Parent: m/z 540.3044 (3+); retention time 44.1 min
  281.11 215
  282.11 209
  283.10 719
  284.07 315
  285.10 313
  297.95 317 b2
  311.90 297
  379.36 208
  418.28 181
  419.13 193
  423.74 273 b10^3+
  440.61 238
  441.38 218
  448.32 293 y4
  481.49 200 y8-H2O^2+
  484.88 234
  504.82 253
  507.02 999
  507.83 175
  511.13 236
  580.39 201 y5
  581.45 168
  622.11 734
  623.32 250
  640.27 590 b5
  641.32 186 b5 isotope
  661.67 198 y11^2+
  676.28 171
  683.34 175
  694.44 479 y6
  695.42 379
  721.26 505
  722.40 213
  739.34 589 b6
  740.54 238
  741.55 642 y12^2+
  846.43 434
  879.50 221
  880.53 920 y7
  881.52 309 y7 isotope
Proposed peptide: HC[+57.0215]LQTVWNK[+4.0251]PTVK[+4.0251] (prob. 99%)
Elemental formula: C72H107[2H]8N21O19S | Share of listed intensity explained: 38% | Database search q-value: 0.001 | From protein: Prosaposin (PSAP, P07602) | Neutral mass: 1617.891 Da | Stretches of unproven order: L3-T5, T11-K13

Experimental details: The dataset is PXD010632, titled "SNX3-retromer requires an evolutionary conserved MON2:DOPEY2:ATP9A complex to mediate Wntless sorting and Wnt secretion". Sample: Homo sapiens. Experimental condition: strain: RPE-1; material: cell lysate; extract: GFP nanotrap immunoprecipitation; silac channels: GFP (light), GFP-SNX3 (medium), GFP-SNX12 (heavy). Cleaved with trypsin. Spectra were recorded on LTQ Orbitrap Velos using CID fragmentation. Fragment masses are of low resolution, good to about 0.5 m/z.